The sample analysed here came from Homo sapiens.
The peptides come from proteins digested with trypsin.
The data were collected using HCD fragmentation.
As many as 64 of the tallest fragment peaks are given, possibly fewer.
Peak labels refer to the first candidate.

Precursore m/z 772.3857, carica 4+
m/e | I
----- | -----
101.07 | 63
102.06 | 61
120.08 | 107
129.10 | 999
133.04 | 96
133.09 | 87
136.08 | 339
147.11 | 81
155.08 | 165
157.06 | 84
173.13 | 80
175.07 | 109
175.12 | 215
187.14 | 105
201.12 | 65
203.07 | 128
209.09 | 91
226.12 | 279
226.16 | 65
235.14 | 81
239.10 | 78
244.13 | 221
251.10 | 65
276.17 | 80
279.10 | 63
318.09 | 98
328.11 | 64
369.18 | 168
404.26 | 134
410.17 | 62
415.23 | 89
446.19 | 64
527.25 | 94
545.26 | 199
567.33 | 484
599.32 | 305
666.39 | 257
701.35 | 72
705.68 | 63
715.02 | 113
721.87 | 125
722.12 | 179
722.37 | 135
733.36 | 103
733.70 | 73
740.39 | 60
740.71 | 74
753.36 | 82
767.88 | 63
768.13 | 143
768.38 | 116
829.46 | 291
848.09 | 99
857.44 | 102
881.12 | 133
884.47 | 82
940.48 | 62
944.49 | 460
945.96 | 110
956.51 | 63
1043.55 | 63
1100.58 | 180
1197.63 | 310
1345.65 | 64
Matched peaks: y1 +R 175.12 | y2 +T 276.17 | y3 +K 404.26 | y4 +Y 567.33 | y5 +V 666.39 | y6 +Y 829.46 | y6²⁺ 415.23 | y7 +D 944.49 | y8 +V 1043.55 | y9 +G 1100.58 | y10 +P 1197.63 | y10²⁺ 599.32 | y18³⁺ 733.70 | y21³⁺ +TLE 848.09 | y22³⁺ +V 881.12 | y24⁴⁺ +DK 721.87 | b2 +SD 203.07 | b3 +D 318.09 | b4 +K 446.19 | b5 +V 545.26 | b12²⁺ 701.35 | b19³⁺ 715.02 | b20³⁺ +D 753.36 | b5-H2O 527.25 | a2 175.07 | p-H2O⁴⁺ 767.88 | p-NH3⁴⁺ 768.13 | int(PG) 155.08 | int(VT-CO) 173.13 | int(VT) 201.12 | int(DK) 244.13 | int(DY-CO) 251.10 | int(DY) 279.10 | int(PGVD) 369.18 | E immonium 102.06 | C(cam) immonium 133.04 | Y immonium 136.08 | y24⁴⁺ isotope 722.12 | y24⁴⁺ 2nd isotope 722.37 | p-NH3⁴⁺ isotope 768.38
Proposed sequence: SDDKVTLEERLDKAC[Carbamidomethyl]EPGVDYVYKTR (prob. 0.99)
Mods: carbamidomethylation on C15
Mass error: +3.6 ppm
Explained intensity: 67%
Observed mass: 3085.514 Da
Order taken from the database: S1-D2, T6-E8, E9-D12, K13-E16